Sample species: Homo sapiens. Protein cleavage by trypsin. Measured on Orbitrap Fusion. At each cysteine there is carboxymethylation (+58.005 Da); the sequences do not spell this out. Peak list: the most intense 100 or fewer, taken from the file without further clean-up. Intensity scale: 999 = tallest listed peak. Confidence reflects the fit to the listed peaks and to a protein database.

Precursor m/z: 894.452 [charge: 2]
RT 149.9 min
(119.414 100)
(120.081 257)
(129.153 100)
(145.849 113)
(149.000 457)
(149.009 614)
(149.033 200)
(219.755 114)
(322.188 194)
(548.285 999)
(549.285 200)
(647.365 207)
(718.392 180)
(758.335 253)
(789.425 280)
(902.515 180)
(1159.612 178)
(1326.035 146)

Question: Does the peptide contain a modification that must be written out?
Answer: Yes. The peptide carries the following: cyclisation to pyroglutamate on the N-terminus.

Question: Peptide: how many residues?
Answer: Residues: 15.

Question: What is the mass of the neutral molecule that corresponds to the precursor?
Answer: 1786.889 Da, i.e. (m/z − 1.00728) × 2.

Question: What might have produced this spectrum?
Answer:
1) (-17.03)-QEIFQEQLAAVPEFR, very strong

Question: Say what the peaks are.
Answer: 548.285 y_4 | 789.425 y_7 | 120.081 imm. F | 758.335 b_6 | 549.285 y_4 isotope | 322.188 y_2 | 718.392 y_6 | 902.515 y_8 | 1159.612 y_10